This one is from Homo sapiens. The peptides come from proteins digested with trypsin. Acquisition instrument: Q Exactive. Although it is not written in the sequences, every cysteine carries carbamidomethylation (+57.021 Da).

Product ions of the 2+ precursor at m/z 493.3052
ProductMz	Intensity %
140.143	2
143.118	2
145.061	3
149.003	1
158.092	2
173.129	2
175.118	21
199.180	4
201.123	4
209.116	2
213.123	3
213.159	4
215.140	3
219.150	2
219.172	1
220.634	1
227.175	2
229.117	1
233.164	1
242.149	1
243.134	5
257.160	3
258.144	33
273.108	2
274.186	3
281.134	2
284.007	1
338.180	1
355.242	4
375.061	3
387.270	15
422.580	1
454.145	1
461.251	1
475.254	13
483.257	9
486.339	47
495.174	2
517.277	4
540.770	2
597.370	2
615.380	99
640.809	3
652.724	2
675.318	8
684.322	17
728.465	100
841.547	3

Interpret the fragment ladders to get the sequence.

With m/z 493.3052 and charge 2+, the precursor has a neutral mass of 984.596 Da.

y ions in order from the C-terminus, measured from water plus a proton (19.018):
y1 175.118: +156.100 = R
y2 274.186: +99.068 = V
y3 387.270: +113.084 = L/I
y4 486.339: +99.069 = V
y5 615.380: +129.041 = E
y6 728.465: +113.085 = L/I
y7 841.547: +113.082 = L/I
Whole peptide (MH+) minus the last y ion: 144.06 = maybe G + S; order not shown

b series, read from the N-terminus, beginning at a proton (1.007):
b2 145.061: +144.054 = maybe G + S; order not shown
b3 258.144: +113.083 = L/I

Together the steps give [144.054]LLEVLVR, with each open stretch written as its mass. L = Leu or Ile.

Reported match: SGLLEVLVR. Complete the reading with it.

144.054: SG, 144.053 by calculation
Whole peptide: calculated 984.597 Da, measured 984.596.

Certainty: 0.99
Peak labels:
b_2: 145.06
y_1-NH3: 158.09
y_1: 175.12
internal LL-CO: 199.18
internal EV-CO: 201.12
internal VL: 213.16
internal LE-CO: 215.14
internal LL: 227.18
internal EV: 229.12
internal LE: 243.13
y_2-NH3: 257.16
b_3: 258.14
y_2: 274.19
y_3: 387.27
y_4: 486.34
y_5-H2O: 597.37
y_5: 615.38
y_6: 728.47
y_7: 841.55